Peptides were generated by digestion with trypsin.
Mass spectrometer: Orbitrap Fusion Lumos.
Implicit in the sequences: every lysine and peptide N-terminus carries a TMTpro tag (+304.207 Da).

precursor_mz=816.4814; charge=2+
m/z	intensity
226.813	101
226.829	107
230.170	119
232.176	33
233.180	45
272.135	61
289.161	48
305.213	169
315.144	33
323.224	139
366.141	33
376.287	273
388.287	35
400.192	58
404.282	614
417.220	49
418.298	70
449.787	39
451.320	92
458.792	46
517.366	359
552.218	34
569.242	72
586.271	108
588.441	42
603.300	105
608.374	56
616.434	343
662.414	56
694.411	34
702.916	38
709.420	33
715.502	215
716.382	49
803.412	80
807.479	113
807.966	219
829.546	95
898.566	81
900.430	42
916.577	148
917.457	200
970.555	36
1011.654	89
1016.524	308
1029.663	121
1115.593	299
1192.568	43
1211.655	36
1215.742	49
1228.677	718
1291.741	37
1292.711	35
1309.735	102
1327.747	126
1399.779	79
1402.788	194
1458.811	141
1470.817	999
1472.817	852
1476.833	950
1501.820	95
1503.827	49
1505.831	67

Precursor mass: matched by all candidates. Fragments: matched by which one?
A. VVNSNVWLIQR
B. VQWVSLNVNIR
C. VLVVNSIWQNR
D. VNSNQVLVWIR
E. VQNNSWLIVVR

Candidate C: VLVVNSIWQNR. Count of matched b and y ions: 2 for A, 2 for B, 17 for C, 2 for D and 2 for E.

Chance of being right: 99%
Peak identities: y2-NH3 at 272.135, y2 at 289.161, cleaved tag at 305.213, internal WQ at 315.144, a1 at 376.287, y3-NH3 at 400.192, b1 at 404.282, y3 at 417.220, b2 at 517.366, y4-NH3 at 586.271, a3 at 588.441, y4 at 603.300, b3 at 616.434, b4 at 715.502, y5 at 716.382, y6 at 803.412, prec-H2O²⁺ at 807.479, prec-NH3²⁺ at 807.966, b5 at 829.546, b6-H2O at 898.566, y7-NH3 at 900.430, b6 at 916.577, y7 at 917.457, b7-H2O at 1011.654, y8 at 1016.524, b7 at 1029.663, y9 at 1115.593, y10-NH3 at 1211.655, b8 at 1215.742, y10 at 1228.677